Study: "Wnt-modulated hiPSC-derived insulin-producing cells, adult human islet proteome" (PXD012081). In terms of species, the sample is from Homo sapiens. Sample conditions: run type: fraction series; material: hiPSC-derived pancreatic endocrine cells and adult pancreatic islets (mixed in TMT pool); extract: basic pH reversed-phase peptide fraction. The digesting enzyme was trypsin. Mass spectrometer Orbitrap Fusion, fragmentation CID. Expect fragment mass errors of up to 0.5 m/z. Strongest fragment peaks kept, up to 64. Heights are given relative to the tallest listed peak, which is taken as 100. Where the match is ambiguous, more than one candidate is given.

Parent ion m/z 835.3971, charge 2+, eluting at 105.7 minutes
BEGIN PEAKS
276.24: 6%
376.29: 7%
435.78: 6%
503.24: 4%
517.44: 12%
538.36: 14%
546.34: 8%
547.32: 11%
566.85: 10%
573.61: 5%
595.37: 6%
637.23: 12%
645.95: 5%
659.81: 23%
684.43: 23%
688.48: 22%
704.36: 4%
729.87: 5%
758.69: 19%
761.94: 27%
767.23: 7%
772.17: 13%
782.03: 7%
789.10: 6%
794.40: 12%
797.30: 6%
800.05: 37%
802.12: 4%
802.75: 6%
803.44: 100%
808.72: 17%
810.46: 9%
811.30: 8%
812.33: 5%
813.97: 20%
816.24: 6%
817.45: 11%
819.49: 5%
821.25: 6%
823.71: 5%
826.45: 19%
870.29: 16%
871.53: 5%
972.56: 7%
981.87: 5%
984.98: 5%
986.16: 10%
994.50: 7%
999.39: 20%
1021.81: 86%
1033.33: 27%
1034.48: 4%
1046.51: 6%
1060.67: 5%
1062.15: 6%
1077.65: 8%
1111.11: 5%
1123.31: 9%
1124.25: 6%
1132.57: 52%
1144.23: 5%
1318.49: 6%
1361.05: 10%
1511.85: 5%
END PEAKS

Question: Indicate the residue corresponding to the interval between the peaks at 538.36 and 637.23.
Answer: The difference is 98.87, which corresponds to valine (V), residue mass 99.07.

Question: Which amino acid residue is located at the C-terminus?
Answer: E = glutamate.

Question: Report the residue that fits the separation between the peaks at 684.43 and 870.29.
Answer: Observed 185.86, residue mass 186.08, matched to tryptophan (W).

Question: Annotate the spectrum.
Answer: y(5) at 538.36; y(6) +V at 637.23; y(7) +Y at 800.05; y(8) +W at 986.16; y(9) +H at 1123.31; b(3) +[TMT6plex]-AFV at 547.32; b(4) +H at 684.43; b(5) +W at 870.29; b(6) +Y at 1033.33; b(6)²⁺ at 517.44; b(7) +V at 1132.57; b(7)²⁺ at 566.85; b(9) +GE at 1318.49; b(9)²⁺ at 659.81; b(10)²⁺ +G at 688.48; b(11)²⁺ +M[Oxidation] at 761.94; precursor-H2O²⁺ at 826.45; b(6) isotope at 1034.48; y(9) isotope at 1124.25

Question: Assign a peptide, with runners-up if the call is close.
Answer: [TMT6plex]-AFVHWYVGEGM[Oxidation]E, near certain

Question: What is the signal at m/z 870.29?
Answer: m/z 870.29 is due to b(5), that is, the first 5 residues (AFVHW), charge 1+.

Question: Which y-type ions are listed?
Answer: y5, y6, y7, y8 and y9.